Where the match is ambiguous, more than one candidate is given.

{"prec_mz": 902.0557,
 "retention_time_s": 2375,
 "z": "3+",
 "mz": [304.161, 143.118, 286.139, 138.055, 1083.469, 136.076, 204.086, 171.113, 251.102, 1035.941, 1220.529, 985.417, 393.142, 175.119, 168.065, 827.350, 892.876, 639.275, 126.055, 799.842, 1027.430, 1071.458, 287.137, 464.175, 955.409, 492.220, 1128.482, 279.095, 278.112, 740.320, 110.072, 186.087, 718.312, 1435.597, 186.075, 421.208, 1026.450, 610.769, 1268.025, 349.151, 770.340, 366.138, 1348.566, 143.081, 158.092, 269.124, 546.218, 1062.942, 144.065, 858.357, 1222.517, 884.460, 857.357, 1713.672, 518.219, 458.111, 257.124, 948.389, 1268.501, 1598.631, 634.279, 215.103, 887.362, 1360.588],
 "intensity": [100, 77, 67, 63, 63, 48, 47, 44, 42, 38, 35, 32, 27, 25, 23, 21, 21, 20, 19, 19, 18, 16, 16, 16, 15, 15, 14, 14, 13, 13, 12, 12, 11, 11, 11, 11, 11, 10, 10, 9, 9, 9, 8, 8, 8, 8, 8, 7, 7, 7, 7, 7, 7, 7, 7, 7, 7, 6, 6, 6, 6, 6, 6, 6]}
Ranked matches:
* AVDYNATGQADYSQHGAQSTGYDER, high, 99%
PTMs: none; Elemental formula: C112H162N34O45; Precursor error: +0.7 ppm; Matched intensity: 74%; Order taken from the database: A1-V2, G8-Q9, S13-Q14, G21-D23
Interpreted peaks: 110.072 [Imm-H] | 136.076 [Imm-Y] | 143.118 [a2] | 158.092 [y1-NH3] | 171.113 [b2] | 175.119 [y1] | 186.087 [internal NA] | 215.103 [internal VD] | 251.102 [internal YS] | 257.124 [internal GQA] | 278.112 [internal YN] | 279.095 [internal DY] | 286.139 [b3] | 287.137 [y2-NH3] | 304.161 [y2] | 349.151 [internal YNA] | 393.142 [internal DYN] | 464.175 [internal DYNA] | 546.218 [b5-NH3] | 610.769 [y11++] | 634.279 [b6] | 639.275 [y5] | 718.312 [y13++] | 740.320 [y6] | 799.842 [y14++] | 827.350 [y7] | 857.357 [y15++] | 892.876 [y16++] | 948.389 [y17-NH3++] | 955.409 [y8] | 985.417 [y18++] | 1026.450 [y9] | 1027.430 [y19-NH3++] | 1035.941 [y19++] | 1062.942 [y20-NH3++] | 1071.458 [y20++] | 1083.469 [y10] | 1128.482 [y21++] | 1220.529 [y11]

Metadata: Species of origin: Drosophila melanogaster. Cleavage enzyme: trypsin. Peptides were fragmented with HCD and the spectra were recorded on Q Exactive.